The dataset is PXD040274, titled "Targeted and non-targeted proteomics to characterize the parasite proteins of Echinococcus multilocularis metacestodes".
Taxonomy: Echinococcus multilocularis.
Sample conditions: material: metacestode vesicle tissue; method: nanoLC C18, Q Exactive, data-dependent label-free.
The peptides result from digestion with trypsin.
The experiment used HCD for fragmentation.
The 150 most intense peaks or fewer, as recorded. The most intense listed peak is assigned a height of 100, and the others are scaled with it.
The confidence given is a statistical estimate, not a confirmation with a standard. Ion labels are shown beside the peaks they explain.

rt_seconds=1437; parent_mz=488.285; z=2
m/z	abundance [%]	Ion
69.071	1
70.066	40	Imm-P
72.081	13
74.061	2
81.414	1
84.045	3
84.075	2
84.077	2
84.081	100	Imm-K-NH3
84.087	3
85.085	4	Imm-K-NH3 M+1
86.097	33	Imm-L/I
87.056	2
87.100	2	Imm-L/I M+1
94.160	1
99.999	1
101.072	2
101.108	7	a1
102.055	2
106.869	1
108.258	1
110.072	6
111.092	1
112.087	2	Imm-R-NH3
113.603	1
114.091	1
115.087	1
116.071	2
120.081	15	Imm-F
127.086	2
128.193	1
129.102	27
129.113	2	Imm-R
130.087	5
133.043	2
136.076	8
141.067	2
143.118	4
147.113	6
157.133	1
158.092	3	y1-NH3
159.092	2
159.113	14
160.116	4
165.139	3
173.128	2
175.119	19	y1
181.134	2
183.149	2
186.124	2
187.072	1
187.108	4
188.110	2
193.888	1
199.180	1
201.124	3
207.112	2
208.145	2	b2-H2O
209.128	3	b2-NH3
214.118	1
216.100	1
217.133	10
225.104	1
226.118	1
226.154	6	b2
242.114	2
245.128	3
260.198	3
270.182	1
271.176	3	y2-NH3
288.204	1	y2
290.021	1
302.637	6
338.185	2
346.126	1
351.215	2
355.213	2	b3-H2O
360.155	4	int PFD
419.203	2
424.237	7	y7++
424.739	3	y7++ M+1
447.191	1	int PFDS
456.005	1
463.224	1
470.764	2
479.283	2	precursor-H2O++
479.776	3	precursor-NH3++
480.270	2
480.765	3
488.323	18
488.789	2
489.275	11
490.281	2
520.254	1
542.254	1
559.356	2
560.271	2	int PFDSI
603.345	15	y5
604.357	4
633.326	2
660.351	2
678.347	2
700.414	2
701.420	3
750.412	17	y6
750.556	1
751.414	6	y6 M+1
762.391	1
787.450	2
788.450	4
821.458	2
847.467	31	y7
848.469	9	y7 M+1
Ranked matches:
1. KPFDSIIR | 98%
Formula: C45H74N12O12
Bond coverage: 5 of 7
From protein: alanine transaminase (EmuJ_000475400, A0A068Y5S3)
Protein positions: 66-73
Protein's organism: Echinococcus multilocularis
Residues the ladder does not order: D4-I6